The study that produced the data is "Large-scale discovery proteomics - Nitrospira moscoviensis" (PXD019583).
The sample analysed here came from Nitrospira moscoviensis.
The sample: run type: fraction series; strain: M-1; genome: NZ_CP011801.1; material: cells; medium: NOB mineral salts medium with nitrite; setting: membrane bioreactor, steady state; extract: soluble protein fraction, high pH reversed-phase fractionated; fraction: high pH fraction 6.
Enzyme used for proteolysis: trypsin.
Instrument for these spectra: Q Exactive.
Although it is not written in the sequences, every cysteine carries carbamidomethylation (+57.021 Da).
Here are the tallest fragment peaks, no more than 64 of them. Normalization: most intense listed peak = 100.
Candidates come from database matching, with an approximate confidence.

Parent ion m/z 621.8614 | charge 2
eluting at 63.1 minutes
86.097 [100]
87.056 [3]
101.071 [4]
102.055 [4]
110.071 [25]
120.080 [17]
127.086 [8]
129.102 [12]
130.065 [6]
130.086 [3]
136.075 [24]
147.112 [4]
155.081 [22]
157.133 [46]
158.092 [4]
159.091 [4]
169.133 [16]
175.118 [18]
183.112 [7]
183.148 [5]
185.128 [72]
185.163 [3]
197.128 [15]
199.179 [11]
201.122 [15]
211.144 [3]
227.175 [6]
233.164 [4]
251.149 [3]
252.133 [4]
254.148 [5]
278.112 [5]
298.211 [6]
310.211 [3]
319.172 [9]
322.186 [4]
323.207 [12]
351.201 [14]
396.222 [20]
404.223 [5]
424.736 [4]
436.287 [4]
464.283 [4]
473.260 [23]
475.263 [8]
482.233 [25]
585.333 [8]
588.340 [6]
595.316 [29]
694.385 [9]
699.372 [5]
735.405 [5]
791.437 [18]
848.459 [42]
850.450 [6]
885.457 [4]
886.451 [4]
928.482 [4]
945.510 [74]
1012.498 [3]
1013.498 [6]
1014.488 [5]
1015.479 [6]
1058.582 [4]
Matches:
1. ALLPGPVIYGSR, firm, 99%
Modified residues: none
Calculated monoisotopic mass: 1241.7132 Da
Mass error: -4.0 ppm
Share of listed intensity explained: 75%
Bond coverage: 9 of 11
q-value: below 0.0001
From protein: DUF3422 domain-containing protein (NITMOv2_3590, A0A0K2GH96)
Position in protein: 157-168
Species: Nitrospira moscoviensis
Assignments:
m/z 86.097: immonium L/I
m/z 127.086: int(PG-CO)
m/z 136.075: immonium Y
m/z 155.081: int(PG)
m/z 157.133: a2
m/z 158.092: y1-NH3
m/z 169.133: int(PV-CO)
m/z 175.118: y1
m/z 183.148: int(LP-CO)
m/z 185.128: b2
m/z 197.128: int(PV)
m/z 199.179: int(LL-CO)
m/z 211.144: int(LP)
m/z 227.175: int(LL)
m/z 252.133: int(PGP)
m/z 254.148: int(GPV)
m/z 298.211: b3
m/z 310.211: int(PVI)
m/z 319.172: y3
m/z 351.201: int(PGPV)
m/z 396.222: y7++
m/z 424.736: y8++
m/z 464.283: int(PGPVI)
m/z 473.260: y9++
m/z 482.233: y4
m/z 595.316: y5
m/z 694.385: y6
m/z 791.437: y7
m/z 848.459: y8
m/z 928.482: y9-NH3
m/z 945.510: y9